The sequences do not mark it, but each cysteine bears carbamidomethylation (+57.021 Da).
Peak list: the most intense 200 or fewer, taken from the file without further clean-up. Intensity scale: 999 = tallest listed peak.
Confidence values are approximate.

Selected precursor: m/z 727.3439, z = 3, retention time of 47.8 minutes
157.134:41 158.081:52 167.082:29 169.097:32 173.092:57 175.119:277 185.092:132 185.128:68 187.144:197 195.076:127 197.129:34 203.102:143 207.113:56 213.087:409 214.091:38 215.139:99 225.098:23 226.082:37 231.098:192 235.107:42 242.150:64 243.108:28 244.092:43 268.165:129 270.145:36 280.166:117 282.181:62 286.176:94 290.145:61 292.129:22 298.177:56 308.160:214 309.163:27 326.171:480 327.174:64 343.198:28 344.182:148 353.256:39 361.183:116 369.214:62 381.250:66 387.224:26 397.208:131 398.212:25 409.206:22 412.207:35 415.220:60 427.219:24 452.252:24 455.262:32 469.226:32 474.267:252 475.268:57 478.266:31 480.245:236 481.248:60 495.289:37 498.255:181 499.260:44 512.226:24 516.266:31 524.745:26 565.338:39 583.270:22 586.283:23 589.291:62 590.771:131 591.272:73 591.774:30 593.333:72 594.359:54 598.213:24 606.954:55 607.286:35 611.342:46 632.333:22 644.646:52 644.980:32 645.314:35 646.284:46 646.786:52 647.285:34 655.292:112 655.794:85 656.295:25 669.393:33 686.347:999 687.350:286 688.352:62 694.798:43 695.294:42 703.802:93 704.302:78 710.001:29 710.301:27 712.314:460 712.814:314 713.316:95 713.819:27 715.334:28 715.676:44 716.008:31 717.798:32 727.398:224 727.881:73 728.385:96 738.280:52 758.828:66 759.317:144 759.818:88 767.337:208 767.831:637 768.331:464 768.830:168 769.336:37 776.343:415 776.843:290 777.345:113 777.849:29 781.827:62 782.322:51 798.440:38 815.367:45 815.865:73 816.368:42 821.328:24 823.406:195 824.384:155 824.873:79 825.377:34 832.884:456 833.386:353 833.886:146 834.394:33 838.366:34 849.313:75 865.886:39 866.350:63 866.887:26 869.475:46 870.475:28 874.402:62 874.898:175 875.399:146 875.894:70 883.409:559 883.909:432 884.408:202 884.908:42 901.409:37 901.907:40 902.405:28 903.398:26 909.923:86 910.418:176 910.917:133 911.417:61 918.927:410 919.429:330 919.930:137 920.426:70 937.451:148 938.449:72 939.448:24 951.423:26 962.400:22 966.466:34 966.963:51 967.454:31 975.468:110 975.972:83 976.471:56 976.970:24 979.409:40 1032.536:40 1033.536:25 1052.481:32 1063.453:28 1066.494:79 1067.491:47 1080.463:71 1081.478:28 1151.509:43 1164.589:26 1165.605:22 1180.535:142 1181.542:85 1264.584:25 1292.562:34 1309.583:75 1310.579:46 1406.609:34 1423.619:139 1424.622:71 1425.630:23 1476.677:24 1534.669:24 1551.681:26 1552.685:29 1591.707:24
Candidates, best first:
1. ETLATLQNENENHPDLADR, probability 99%
Modified residues: none | Molecular formula: C89H142N28O36 | Monoisotopic mass: 2179.0142 Da | Bond coverage: 17 of 18 | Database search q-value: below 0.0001
Ions assigned: 686.35 (y6+), 767.83 (y13-NH3++), 883.41 (y15++), 326.17 (b3-H2O+), 768.33 (y13-NH3++ iso1), 712.31 (y12++), 832.88 (y14++), 883.91 (y15++ iso1), 776.34 (y13++), 918.93 (y16++), 213.09 (b2-H2O+), 833.39 (y14++ iso1), 919.43 (y16++ iso1), 712.81 (y12++ iso1), 776.84 (y13++ iso1), 687.35 (y6+ iso1), 175.12 (y1+), 474.27 (y4+), 767.34 (y13-H2O++), 884.41 (y15++ iso2), 187.14 (int(TL-CO)), 823.41 (y7+), 231.10 (b2+), 498.26 (b5-H2O+), 910.42 (b16++), 874.90 (y15-NH3++), 768.83 (y13-NH3++ iso2), 937.45 (y8+), 344.18 (b3+), 875.40 (y15-NH3++ iso1), 833.89 (y14++ iso2), 203.10 (a2+), 1180.54 (y10+), 1423.62 (y12+), 919.93 (y16++ iso2), 910.92 (b16++ iso1), 590.77 (y10++), 397.21 (b4-H2O+), 268.17 (int(TLA-H2O)), 361.18 (y3+), 777.35 (y13++ iso2), 655.29 (y11++), 975.47 (y17++), 215.14 (int(TL)), 713.32 (y12++ iso2), 286.18 (int(TLA)), 703.80 (y12-NH3++), 909.92 (y16-H2O++), 655.79 (y11++ iso1), 1181.54 (y10+ iso1), 975.97 (y17++ iso1), 1066.49 (y9+), 704.30 (y12-NH3++ iso1), 1309.58 (y11+), 591.27 (y10++ iso1), 938.45 (y8+ iso1), 1424.62 (y12+ iso1), 920.43 (y16++ iso3), 875.89 (y15-NH3++ iso2), 185.13 (int(LA)), 242.15 (int(LQ)), 327.17 (b3-H2O+ iso1), 688.35 (y6+ iso2), 589.29 (y5+), 874.40 (y15-H2O++), 290.15 (y2+), 911.42 (b16++ iso2), 415.22 (b4+), 173.09 (int(AT)), 475.27 (y4+ iso1), 976.47 (y17++ iso2), 646.79 (y11-H2O++ iso1), 966.96 (y17-NH3++), 1067.49 (y9+ iso1), 1310.58 (y11+ iso1), 646.28 (y11-H2O++), 611.34 (b6-H2O+), 499.26 (b5-H2O+ iso1), 244.09 (int(NE)), 884.91 (y15++ iso3), 157.13 (int(LA-CO)), 214.09 (b2-H2O+ iso1), 226.08 (int(NE-H2O)), 769.34 (y13-NH3++ iso3), 412.21 (y7++), 647.29 (y11-H2O++ iso2), 966.47 (y17-H2O++), 197.13 (int(TL-H2O)), 1292.56 (y11-NH3+), 834.39 (y14++ iso3), 469.23 (y8++), 516.27 (b5+), 591.77 (y10++ iso2), 1552.69 (y13+ iso1), 777.85 (y13++ iso3), 343.20 (int(TLQ)), 243.11 (int(QN)), 713.82 (y12++ iso3), 1551.68 (y13+), 387.22 (a4+), 524.75 (y9-H2O++), 398.21 (b4-H2O+ iso1), 656.30 (y11++ iso2), 976.97 (y17++ iso3), 1476.68 (b13-H2O+), 939.45 (y8+ iso2), 1425.63 (y12+ iso2)

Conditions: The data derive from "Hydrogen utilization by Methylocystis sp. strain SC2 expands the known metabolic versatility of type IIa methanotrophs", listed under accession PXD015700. The sample was sourced from Methylocystis hydrogenophila. Cell pellets lysed by sonication in 2% sodium deoxycholate with TCEP at 95 °C, alkylated with iodoacetamide, digested with LysC and trypsin, SDC removed with TFA, C18 desalted; label-free LC-MS/MS on Q Exactive. Conditions of this sample: strain: SC2; material: cells. Enzyme: trypsin. The mass spectrometer used for acquisition was Q Exactive.